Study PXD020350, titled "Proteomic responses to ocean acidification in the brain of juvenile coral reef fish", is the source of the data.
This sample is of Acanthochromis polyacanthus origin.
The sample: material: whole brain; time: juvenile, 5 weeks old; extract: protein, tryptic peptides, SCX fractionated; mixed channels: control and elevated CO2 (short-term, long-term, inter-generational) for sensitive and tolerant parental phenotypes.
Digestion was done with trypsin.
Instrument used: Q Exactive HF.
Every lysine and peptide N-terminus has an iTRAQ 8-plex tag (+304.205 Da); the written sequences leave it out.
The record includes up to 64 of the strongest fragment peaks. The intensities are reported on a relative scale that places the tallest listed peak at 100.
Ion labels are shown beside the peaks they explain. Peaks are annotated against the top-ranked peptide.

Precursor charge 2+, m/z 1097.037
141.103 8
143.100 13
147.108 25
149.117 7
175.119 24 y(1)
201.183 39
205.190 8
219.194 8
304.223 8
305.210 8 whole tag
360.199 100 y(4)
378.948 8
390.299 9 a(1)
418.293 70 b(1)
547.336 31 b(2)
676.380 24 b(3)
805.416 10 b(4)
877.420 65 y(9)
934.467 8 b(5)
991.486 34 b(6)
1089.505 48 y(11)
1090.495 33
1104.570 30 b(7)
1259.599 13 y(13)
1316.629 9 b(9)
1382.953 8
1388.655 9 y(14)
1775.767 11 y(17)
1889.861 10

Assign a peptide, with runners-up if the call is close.
LEEEEGLPDGMTLDAGGR
Assignment confidence: confident
Alternatives: -

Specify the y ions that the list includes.
y1, y4, y9, y11, y13, y14 and y17.

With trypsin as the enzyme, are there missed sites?
None.